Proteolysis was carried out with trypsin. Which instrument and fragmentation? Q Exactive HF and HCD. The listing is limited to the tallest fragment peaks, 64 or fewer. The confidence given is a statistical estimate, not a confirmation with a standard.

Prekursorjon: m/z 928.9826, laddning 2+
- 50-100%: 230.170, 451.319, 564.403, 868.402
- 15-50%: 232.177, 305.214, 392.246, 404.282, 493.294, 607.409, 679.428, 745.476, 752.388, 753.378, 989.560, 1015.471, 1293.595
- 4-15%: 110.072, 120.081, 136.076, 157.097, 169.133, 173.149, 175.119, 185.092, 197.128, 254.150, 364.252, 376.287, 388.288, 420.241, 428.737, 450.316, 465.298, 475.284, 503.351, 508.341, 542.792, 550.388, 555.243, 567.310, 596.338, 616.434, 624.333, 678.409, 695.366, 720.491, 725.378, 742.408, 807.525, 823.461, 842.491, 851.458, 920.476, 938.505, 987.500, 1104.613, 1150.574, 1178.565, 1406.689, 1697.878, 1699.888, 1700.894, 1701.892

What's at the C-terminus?
That is lysine (K).

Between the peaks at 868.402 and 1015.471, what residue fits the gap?
That is a gap of 147.069, so it matches phenylalanine (F) (residue mass 147.068).

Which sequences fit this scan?
(tmtpro)-STMEDFYDIK(tmtpro) (prob. 0.99)

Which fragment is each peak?
120.081 -> imm. F; 136.076 -> imm. Y; 305.214 -> whole tag; 364.252 -> a1; 392.246 -> b1; 451.319 -> y1; 465.298 -> a2; 475.284 -> b2-H2O; 493.294 -> b2; 564.403 -> y2; 596.338 -> a3; 624.333 -> b3; 679.428 -> y3; 725.378 -> a4; 753.378 -> b4; 842.491 -> y4; 868.402 -> b5; 920.476 -> prec-NH3^2+; 989.560 -> y5; 1015.471 -> b6
Likely co-fragmented peptide: (tmtpro)-DFQGVSPSSFDGNGNYSIGVK(tmtpro) (3+), giving 550.388 -> y2; 567.310 -> b2; 607.409 -> y3; 695.366 -> b3; 720.491 -> y4; 752.388 -> b4; 807.525 -> y5; 851.458 -> b5